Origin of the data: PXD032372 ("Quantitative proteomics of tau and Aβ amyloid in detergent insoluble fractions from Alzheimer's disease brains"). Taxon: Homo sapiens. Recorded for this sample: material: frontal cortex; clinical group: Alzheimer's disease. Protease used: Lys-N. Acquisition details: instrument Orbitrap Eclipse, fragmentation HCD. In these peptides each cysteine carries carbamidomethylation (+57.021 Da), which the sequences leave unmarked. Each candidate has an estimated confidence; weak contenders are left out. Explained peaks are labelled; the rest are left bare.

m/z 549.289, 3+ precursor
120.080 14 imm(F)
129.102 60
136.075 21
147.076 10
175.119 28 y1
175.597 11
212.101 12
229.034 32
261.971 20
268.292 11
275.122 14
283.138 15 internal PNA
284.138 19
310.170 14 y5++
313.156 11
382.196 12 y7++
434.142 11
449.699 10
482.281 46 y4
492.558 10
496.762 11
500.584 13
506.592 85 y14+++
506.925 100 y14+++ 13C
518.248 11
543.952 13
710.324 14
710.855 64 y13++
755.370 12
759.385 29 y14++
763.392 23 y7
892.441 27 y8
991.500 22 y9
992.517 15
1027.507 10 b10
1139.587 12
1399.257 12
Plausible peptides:
1. KPPNAFVEGSHGIHR 99%
Formula: C73H112N24O20
Theoretical neutral mass: 1644.8485 Da
Share of listed intensity explained: 57%
Bond coverage: 8 of 14
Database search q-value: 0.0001
Protein match: AP-2 complex subunit beta (AP2B1, P63010)
Residues: 576-590
Measured neutral mass: 1644.845 Da
Residues the ladder does not order: P3-F6, G9-S10, G12-H14